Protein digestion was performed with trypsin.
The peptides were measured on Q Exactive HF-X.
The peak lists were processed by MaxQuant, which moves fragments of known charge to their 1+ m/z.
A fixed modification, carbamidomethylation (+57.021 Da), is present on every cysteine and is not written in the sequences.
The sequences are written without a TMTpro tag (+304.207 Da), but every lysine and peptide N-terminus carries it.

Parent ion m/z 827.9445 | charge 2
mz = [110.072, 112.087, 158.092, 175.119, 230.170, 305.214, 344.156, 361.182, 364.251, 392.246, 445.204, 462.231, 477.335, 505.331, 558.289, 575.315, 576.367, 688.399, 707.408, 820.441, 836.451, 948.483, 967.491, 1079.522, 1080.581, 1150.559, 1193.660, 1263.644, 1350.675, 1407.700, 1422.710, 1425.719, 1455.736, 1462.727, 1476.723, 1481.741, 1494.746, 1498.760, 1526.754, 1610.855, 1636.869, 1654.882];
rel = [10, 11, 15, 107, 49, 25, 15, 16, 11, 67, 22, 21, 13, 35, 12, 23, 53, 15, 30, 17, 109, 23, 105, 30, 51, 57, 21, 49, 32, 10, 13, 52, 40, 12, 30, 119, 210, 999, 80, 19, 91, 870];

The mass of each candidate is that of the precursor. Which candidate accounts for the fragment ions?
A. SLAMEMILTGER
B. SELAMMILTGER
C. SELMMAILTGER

SLAMEMILTGER, candidate A. Matches among the b and y ions: 17 for A, 11 for B and 10 for C.

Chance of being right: 0.99
Peak assignments: 112.087 = imm. R-NH3, 158.092 = y1-NH3, 175.119 = y1, 305.214 = tag ion, 344.156 = y3-NH3, 361.182 = y3, 364.251 = a1, 392.246 = b1, 445.204 = y4-NH3, 462.231 = y4, 477.335 = a2, 505.331 = b2, 558.289 = y5-NH3, 575.315 = y5, 576.367 = b3, 688.399 = y6, 707.408 = b4, 836.451 = b5, 948.483 = y8, 967.491 = b6, 1079.522 = y9, 1080.581 = b7, 1150.559 = y10, 1193.660 = b8, 1263.644 = y11, 1654.882 = prec